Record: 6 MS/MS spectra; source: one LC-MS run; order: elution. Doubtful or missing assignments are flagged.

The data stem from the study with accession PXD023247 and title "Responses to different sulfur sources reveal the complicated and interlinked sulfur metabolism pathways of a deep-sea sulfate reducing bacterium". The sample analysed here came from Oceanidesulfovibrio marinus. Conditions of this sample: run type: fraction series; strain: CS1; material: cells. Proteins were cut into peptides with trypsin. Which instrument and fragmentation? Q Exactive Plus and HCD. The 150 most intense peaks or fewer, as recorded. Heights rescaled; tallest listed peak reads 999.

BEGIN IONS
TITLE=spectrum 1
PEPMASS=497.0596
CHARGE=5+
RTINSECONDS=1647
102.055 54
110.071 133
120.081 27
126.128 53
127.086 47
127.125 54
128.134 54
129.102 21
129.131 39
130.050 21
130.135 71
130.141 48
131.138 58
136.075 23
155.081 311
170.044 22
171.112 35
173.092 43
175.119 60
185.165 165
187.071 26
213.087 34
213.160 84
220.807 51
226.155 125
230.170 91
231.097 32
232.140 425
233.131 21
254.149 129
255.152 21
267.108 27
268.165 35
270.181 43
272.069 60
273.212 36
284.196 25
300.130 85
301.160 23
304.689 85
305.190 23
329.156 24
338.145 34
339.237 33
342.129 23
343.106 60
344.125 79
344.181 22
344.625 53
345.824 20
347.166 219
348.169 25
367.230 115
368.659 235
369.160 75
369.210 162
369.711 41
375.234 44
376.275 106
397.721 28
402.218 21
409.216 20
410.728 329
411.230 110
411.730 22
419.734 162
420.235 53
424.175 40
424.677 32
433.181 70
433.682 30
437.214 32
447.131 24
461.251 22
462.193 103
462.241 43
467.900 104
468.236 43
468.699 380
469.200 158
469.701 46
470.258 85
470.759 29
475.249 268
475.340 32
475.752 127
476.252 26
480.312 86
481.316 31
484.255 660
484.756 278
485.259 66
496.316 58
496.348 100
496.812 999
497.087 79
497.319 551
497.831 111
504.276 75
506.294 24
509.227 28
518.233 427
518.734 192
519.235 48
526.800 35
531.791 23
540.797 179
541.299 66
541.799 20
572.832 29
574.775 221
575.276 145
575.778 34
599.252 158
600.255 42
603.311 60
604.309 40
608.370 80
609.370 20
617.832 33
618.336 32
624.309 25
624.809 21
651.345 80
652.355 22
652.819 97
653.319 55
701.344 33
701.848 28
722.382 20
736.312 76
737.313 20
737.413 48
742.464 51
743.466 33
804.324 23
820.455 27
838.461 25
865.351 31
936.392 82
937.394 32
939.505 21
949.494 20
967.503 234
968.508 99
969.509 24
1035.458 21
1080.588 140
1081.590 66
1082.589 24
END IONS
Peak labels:
  175.119 y1 +R
  232.140 y2 +G
  347.166 y3 +N(+0.98)
  462.193 y4 +D
  599.252 y5 +H
  300.130 y5++
  736.312 y6 +H
  368.659 y6++
  865.351 y7 +E
  433.181 y7++
  936.392 y8 +A
  468.699 y8++
  1035.458 y9 +V
  518.233 y9++
  345.824 y9+++
  574.775 y10++ +I
  624.309 y11++ +V
  652.819 y12++ +G
  701.344 y13++ +P
  467.900 y13+++
  367.230 b1 +(+229.16)-H
  480.312 b2 +I
  608.370 b3 +Q
  304.689 b3++
  737.413 b4 +E
  369.210 b4++
  838.461 b5 +T
  419.734 b5++
  967.503 b6 +E
  484.255 b6++
  1080.588 b7 +I
  540.797 b7++
  617.832 b9++ +PG
  329.156 y3-H2O
  424.175 y7-H2O++
  509.227 y9-H2O++
  820.455 b5-H2O
  410.728 b5-H2O++
  949.494 b6-H2O
  475.249 b6-H2O++
  531.791 b7-H2O++
  339.237 a1
  939.505 a6
  127.086 int PG-CO
  155.081 int PG
  171.112 int VA
  185.165 int VI-CO
  213.087 int ET-H2O
  213.160 int VI
  231.097 int ET
  254.149 int PGV
  267.108 int EH
  268.165 int IPG
  270.181 int GVI
  284.196 int IVA
  338.145 int AEH
  344.181 int TEI
  437.214 int VAEH
  102.055 E immonium
  110.071 H immonium
  230.170 whole tag
  126.128 reporter ion
  127.125 reporter ion
  128.134 reporter ion
  129.131 reporter ion
  130.135 reporter ion
  130.141 reporter ion
  131.138 reporter ion
  255.152 int PGV isotope
  305.190 b3++ isotope
  348.169 y3 isotope
  369.160 y6++ isotope
  369.711 b4++ isotope
  411.230 b5-H2O++ isotope
  411.730 b5-H2O++ 2nd isotope
  420.235 b5++ isotope
  424.677 y7-H2O++ isotope
  433.682 y7++ isotope
  468.236 y13+++ isotope
  469.200 y8++ isotope
  469.701 y8++ 2nd isotope
  475.752 b6-H2O++ isotope
  476.252 b6-H2O++ 2nd isotope
  481.316 b2 isotope
  484.756 b6++ isotope
  485.259 b6++ 2nd isotope
  518.734 y9++ isotope
  519.235 y9++ 2nd isotope
  541.299 b7++ isotope
  541.799 b7++ 2nd isotope
  575.276 y10++ isotope
  575.778 y10++ 2nd isotope
  600.255 y5 isotope
  609.370 b3 isotope
  618.336 b9++ isotope
  624.809 y11++ isotope
  653.319 y12++ isotope
  701.848 y13++ isotope
  737.313 y6 isotope
  937.394 y8 isotope
  968.508 b6 isotope
  969.509 b6 2nd isotope
  1081.590 b7 isotope
  1082.589 b7 2nd isotope
Shortlist: {"(+229.16)-HIQETEIPGVIVAEHHDN(+0.98)GR": 0.99}
Chemical formula: C104[13C]4H170N31[15N]O35
Intensity explained: 73%
Backbone bonds with an ion: 19 of 19
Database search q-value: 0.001
From protein: Uncharacterized protein (DQK91_09215, A0A6P1ZGH5)
Observed mass: 2480.262 Da
Residues whose order the peaks leave open: none

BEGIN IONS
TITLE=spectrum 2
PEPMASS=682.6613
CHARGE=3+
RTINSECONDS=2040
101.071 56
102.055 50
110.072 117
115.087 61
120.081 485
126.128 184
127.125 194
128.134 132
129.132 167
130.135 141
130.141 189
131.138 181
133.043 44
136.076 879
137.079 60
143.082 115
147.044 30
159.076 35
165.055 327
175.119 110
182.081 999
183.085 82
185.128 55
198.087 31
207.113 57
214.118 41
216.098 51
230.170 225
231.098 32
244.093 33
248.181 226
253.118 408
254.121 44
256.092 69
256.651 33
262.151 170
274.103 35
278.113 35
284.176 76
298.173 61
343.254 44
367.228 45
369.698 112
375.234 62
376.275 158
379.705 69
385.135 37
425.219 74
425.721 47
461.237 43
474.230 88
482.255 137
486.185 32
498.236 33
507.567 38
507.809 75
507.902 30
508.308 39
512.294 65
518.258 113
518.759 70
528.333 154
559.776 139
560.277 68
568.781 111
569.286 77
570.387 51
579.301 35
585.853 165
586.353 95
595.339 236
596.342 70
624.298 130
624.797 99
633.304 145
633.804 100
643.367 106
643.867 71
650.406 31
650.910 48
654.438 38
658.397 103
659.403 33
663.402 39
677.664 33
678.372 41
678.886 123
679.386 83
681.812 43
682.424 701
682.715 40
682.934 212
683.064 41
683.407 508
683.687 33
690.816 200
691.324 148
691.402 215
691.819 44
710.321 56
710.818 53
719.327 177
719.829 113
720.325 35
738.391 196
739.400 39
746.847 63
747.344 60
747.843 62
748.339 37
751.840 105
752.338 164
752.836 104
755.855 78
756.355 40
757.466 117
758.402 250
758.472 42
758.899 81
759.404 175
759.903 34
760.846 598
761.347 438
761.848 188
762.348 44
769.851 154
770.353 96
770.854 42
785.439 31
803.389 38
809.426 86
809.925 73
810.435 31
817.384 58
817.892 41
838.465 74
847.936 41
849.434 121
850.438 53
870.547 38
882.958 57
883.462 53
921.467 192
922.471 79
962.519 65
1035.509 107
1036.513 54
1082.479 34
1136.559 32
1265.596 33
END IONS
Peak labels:
  182.081 y1 +Y
  253.118 y2 +A
  367.228 b1 +(+229.16)-H
  482.255 b2 +D
  595.339 b3 +I
  298.173 b3++
  758.402 b4 +Y
  379.705 b4++
  921.467 b5 +Y
  461.237 b5++
  1035.509 b6 +N
  518.258 b6++
  1136.559 b7 +T
  568.781 b7++
  1265.596 b8 +E
  633.304 b8++
  690.816 b9++ +D
  719.327 b10++ +G
  769.851 b11++ +T
  559.776 b7-H2O++
  624.298 b8-H2O++
  710.321 b10-H2O++
  760.846 b11-H2O++
  817.384 b12-H2O++
  115.087 int AA-CO
  143.082 int AA
  159.076 int GT
  185.128 int LA
  198.087 int NT-H2O
  214.118 int AAA
  216.098 int NT
  231.098 int TE
  256.092 int DGT-H2O
  274.103 int DGT
  278.113 int YN
  102.055 E immonium
  110.072 H immonium
  136.076 Y immonium
  230.170 whole tag
  126.128 reporter ion
  127.125 reporter ion
  128.134 reporter ion
  129.132 reporter ion
  130.135 reporter ion
  130.141 reporter ion
  131.138 reporter ion
  137.079 Y immonium isotope
  183.085 y1 isotope
  254.121 y2 isotope
  518.759 b6++ isotope
  560.277 b7-H2O++ isotope
  569.286 b7++ isotope
  596.342 b3 isotope
  624.797 b8-H2O++ isotope
  633.804 b8++ isotope
  691.324 b9++ isotope
  710.818 b10-H2O++ isotope
  719.829 b10++ isotope
  720.325 b10++ 2nd isotope
  759.404 b4 isotope
  761.347 b11-H2O++ isotope
  761.848 b11-H2O++ 2nd isotope
  762.348 b11-H2O++ 3rd isotope
  770.353 b11++ isotope
  770.854 b11++ 2nd isotope
  817.892 b12-H2O++ isotope
  922.471 b5 isotope
  1036.513 b6 isotope
Shortlist: {"(+229.16)-HDIYYNTEDGTLAAAY": 0.99}
Chemical formula: C89[13C]4H133N20[15N]O31
Intensity explained: 56%
Backbone bonds with an ion: 13 of 15
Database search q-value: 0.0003
From protein: Adenylate kinase (adk, A0A6P1ZIH6)
Observed mass: 2044.962 Da
Residues whose order the peaks leave open: L12-A14

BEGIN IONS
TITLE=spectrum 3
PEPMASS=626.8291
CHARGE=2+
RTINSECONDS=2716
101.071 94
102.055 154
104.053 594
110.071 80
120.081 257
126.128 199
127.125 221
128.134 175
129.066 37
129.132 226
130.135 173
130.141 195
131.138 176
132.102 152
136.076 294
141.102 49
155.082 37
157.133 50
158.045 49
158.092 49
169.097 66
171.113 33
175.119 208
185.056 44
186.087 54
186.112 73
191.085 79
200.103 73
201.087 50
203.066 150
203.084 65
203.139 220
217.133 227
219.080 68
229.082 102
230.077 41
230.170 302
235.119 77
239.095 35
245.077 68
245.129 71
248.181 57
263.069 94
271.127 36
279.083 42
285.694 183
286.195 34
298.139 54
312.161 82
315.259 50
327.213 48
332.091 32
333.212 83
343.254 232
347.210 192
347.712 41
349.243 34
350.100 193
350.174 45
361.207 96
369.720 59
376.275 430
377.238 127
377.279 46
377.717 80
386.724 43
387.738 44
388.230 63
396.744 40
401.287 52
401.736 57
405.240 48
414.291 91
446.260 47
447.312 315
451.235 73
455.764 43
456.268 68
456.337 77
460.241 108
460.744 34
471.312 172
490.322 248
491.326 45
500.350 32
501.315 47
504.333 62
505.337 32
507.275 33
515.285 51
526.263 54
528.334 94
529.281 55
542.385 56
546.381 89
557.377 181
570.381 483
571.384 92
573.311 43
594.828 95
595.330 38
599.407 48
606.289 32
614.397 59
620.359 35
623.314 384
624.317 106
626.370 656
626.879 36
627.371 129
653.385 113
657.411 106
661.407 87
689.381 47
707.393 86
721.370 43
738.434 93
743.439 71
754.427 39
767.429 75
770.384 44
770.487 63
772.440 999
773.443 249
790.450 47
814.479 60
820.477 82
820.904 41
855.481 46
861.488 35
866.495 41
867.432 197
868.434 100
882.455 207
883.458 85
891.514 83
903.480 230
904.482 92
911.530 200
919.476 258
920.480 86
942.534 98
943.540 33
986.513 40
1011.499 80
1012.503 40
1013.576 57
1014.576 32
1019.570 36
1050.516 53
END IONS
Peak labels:
  132.102 y1 +L
  203.139 y2 +A
  343.254 b1 +(+229.16)-I
  414.291 b2 +A
  471.312 b3 +G
  570.381 b4 +V
  657.411 b5 +S
  772.440 b6 +D
  919.476 b7 +M(+15.99)
  1050.516 b8 +M
  754.427 b6-H2O
  855.481 b7-CH4SO
  986.513 b8-CH4SO
  315.259 a1
  542.385 a4
  594.828 p-CH4SO++
  332.091 int SDM(+15.99)-H2O
  350.100 int SDM(+15.99)
  104.053 M immonium
  230.170 whole tag
  126.128 reporter ion
  127.125 reporter ion
  128.134 reporter ion
  129.132 reporter ion
  130.135 reporter ion
  130.141 reporter ion
  131.138 reporter ion
  571.384 b4 isotope
  595.330 p-CH4SO++ isotope
  773.443 b6 isotope
  920.480 b7 isotope
Shortlist: {"(+229.16)-IAGVSDM(+15.99)MAL": 0.70, "(+229.16)-IAGVSDMM(+15.99)AL": 0.25}
The fragments leave the site open.
From protein: inorganic diphosphatase (DQK91_20870, A0A6M4XCM7)
Observed mass: 1251.644 Da

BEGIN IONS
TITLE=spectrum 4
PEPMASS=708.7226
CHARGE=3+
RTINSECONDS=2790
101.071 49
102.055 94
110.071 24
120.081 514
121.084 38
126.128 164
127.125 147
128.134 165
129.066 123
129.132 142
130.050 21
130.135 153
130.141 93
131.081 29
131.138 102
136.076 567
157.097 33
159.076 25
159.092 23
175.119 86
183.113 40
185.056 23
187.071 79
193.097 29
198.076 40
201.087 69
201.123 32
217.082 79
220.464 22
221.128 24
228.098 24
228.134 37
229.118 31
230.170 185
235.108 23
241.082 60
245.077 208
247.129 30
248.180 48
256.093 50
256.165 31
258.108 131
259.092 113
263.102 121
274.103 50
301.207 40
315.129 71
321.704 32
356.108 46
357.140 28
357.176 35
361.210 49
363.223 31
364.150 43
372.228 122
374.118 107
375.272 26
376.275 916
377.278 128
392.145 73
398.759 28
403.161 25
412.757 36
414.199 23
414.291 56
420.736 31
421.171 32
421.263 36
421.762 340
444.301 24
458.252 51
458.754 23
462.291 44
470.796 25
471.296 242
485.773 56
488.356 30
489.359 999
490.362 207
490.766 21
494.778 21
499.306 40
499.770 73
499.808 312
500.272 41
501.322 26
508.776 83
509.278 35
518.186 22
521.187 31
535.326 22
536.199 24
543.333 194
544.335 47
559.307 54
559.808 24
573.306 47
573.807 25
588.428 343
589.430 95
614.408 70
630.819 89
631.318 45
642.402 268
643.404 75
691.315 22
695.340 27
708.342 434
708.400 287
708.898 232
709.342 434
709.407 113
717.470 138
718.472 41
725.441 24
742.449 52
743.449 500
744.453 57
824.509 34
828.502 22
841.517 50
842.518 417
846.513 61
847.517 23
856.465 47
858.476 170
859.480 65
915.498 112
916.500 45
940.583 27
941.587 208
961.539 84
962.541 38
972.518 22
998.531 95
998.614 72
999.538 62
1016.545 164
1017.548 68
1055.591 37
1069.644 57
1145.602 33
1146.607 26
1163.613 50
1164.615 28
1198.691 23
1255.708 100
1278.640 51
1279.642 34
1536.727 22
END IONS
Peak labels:
  376.275 y1 +K(+229.16)
  489.359 y2 +L
  588.428 y3 +V
  717.470 y4 +E
  846.513 y5 +E
  961.539 y6 +D
  301.207 b1 +(+229.16)-A
  414.291 b2 +L
  543.333 b3 +Q(+0.98)
  642.402 b4 +V
  743.449 b5 +T
  858.476 b6 +D
  915.498 b7 +G
  1016.545 b8 +T
  1163.613 b9 +F
  1278.640 b10 +D
  1536.727 b12 +EE
  828.502 y5-H2O
  725.441 b5-H2O
  998.531 b8-H2O
  1145.602 b9-H2O
  614.408 a4
  131.081 int GT-CO
  159.076 int GT
  183.113 int VT-H2O
  201.123 int VT
  217.082 int TD
  229.118 int Q(+0.98)V
  235.108 int FD-CO
  241.082 int EE-H2O
  245.077 int DE
  256.093 int TDG-H2O
  259.092 int EE
  263.102 int FD
  274.103 int TDG
  356.108 int DEE-H2O
  364.150 int TFD
  374.118 int DEE
  392.145 int FDE
  421.171 int DGTF
  521.187 int FDEE
  102.055 E immonium
  120.081 F immonium
  230.170 whole tag
  126.128 reporter ion
  127.125 reporter ion
  128.134 reporter ion
  129.132 reporter ion
  130.135 reporter ion
  130.141 reporter ion
  131.138 reporter ion
  121.084 F immonium isotope
  377.278 y1 isotope
  490.362 y2 isotope
  544.335 b3 isotope
  589.430 y3 isotope
  643.404 b4 isotope
  718.472 y4 isotope
  744.453 b5 isotope
  847.517 y5 isotope
  859.480 b6 isotope
  916.500 b7 isotope
  962.541 y6 isotope
  999.538 b8-H2O isotope
  1017.548 b8 isotope
  1146.607 b9-H2O isotope
  1164.615 b9 isotope
  1279.642 b10 isotope
Shortlist: {"(+229.16)-ALQ(+0.98)VTDGTFDEEVLK(+229.16)": 0.99}
Chemical formula: C89[13C]8H156N18[15N]2O32
Intensity explained: 56%
Backbone bonds with an ion: 14 of 14
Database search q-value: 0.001
From protein: Thioredoxin (trxA, A0A6P1ZII2)
Observed mass: 2123.146 Da
Residues whose order the peaks leave open: none

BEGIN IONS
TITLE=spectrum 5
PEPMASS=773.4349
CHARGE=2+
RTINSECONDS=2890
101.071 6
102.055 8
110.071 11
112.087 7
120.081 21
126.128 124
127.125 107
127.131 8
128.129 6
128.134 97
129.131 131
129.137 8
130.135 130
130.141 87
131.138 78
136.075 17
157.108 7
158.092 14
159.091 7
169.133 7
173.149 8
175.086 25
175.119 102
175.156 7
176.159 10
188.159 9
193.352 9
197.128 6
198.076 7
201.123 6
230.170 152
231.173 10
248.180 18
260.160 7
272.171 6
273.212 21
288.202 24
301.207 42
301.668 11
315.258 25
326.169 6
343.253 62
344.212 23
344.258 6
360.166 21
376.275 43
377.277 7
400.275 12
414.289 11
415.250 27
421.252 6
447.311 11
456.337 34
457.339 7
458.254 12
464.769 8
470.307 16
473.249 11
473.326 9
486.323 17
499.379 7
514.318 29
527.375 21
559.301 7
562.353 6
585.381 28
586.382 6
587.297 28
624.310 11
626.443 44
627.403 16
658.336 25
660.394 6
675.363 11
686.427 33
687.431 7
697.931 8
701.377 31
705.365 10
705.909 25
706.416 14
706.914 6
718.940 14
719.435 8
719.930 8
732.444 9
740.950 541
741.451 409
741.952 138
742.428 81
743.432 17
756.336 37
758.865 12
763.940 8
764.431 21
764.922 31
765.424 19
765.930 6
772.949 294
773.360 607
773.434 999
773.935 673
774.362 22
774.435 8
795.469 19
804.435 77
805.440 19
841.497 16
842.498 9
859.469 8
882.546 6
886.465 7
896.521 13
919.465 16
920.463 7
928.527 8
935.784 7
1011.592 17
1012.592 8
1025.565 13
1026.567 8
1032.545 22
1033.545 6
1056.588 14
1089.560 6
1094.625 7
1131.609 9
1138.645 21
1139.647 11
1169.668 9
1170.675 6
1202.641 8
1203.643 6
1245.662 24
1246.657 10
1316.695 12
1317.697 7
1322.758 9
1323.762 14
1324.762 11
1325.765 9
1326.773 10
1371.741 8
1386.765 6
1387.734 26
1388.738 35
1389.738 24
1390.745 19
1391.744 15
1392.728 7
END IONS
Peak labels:
  175.119 y1 +R
  705.365 y5
  804.435 y6 +V
  919.465 y7 +D
  1032.545 y8 +L
  1131.609 y9 +V
  1245.662 y10 +N
  301.207 b1 +(+229.16)-A
  415.250 b2 +N
  514.318 b3 +V
  627.403 b4 +L
  742.428 b5 +D
  841.497 b6 +V
  928.527 b7 +S
  1056.588 b8 +Q
  1169.668 b9 +L
  1371.741 b10 +W(+15.99)
  157.108 y1-H2O
  158.092 y1-NH3
  360.166 y2-NH3
  473.249 y3-NH3
  273.212 a1
  486.323 a3
  764.431 p-H2O++
  764.922 p-NH3++
  773.434 p++
  101.071 Q immonium
  112.087 R-NH3 immonium
  159.091 W immonium
  230.170 whole tag
  126.128 reporter ion
  127.125 reporter ion
  127.131 reporter ion
  128.129 reporter ion
  128.134 reporter ion
  129.131 reporter ion
  129.137 reporter ion
  130.135 reporter ion
  130.141 reporter ion
  131.138 reporter ion
  231.173 whole tag isotope
  743.432 b5 isotope
  765.424 p-NH3++ isotope
  765.930 p-NH3++ 2nd isotope
  773.935 p++ isotope
  774.435 p++ 2nd isotope
  805.440 y6 isotope
  842.498 b6 isotope
  920.463 y7 isotope
  1033.545 y8 isotope
  1170.675 b9 isotope
  1246.657 y10 isotope
Shortlist: {"(+229.16)-ANVLDVSQLW(+15.99)R": 0.90}
Chemical formula: C66[13C]4H113N18[15N]O20
Intensity explained: 51%
Backbone bonds with an ion: 10 of 10
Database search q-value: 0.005
From protein: 3-isopropylmalate dehydrogenase (leuB, A0A6P1ZGP7)
Observed mass: 1544.855 Da
Residues whose order the peaks leave open: none

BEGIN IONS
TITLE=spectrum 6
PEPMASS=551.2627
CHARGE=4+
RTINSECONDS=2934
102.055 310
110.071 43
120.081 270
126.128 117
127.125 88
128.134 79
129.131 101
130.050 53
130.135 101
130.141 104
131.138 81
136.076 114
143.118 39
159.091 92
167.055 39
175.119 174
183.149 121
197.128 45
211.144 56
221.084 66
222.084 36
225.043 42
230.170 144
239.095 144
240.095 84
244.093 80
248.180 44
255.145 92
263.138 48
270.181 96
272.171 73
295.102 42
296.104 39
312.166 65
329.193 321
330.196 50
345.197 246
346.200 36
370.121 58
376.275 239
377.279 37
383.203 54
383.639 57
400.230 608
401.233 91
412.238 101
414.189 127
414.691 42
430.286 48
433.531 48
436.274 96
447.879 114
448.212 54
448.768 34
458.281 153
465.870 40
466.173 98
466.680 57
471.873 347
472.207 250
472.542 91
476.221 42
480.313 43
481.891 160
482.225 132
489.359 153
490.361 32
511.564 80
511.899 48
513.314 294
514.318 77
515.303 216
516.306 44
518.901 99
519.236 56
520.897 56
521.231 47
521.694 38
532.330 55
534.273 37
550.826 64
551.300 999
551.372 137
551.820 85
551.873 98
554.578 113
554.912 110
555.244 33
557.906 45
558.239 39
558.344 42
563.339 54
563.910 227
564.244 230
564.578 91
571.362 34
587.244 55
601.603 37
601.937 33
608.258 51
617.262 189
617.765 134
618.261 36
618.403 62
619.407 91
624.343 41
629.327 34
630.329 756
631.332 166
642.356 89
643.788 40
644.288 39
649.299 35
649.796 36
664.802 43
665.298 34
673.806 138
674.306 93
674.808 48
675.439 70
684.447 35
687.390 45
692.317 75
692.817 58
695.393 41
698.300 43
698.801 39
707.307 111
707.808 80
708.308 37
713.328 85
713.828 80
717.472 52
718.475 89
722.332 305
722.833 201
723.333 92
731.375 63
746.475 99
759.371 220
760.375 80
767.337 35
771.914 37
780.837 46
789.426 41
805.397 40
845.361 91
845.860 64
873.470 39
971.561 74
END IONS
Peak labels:
  175.119 y1 +R
  272.171 y2 +P
  329.193 y3 +G
  400.230 y4 +A
  513.314 y5 +L
  642.356 y6 +E
  789.426 y7 +F
  617.262 y10++ +YQD(+37.95)
  673.806 y11++ +L
  722.332 y12++ +P
  345.197 b1 +(+229.16)-D
  458.281 b2 +L
  515.303 b3 +G
  630.329 b4 +D
  759.371 b5 +E
  255.145 y2-NH3
  312.166 y3-NH3
  383.203 y4-NH3
  624.343 y6-H2O
  608.258 y10-H2O++
  664.802 y11-H2O++
  713.328 y12-H2O++
  430.286 a2
  731.375 a5
  183.149 int PL-CO
  211.144 int PL
  102.055 E immonium
  120.081 F immonium
  136.076 Y immonium
  230.170 whole tag
  126.128 reporter ion
  127.125 reporter ion
  128.134 reporter ion
  129.131 reporter ion
  130.135 reporter ion
  130.141 reporter ion
  131.138 reporter ion
  330.196 y3 isotope
  346.200 b1 isotope
  401.233 y4 isotope
  514.318 y5 isotope
  516.306 b3 isotope
  617.765 y10++ isotope
  618.261 y10++ 2nd isotope
  631.332 b4 isotope
  665.298 y11-H2O++ isotope
  674.306 y11++ isotope
  674.808 y11++ 2nd isotope
  713.828 y12-H2O++ isotope
  722.833 y12++ isotope
  723.333 y12++ 2nd isotope
  760.375 b5 isotope
Shortlist: {"(+229.16)-DLGDEPLYQDFELAGPR and a calcium ion in place of two protons (+37.947 Da), position not fixed by the fragments": 0.90}
From protein: ATP-dependent 6-phosphofructokinase (DQK91_12980, A0A6P1ZFX2)
Observed mass: 2201.022 Da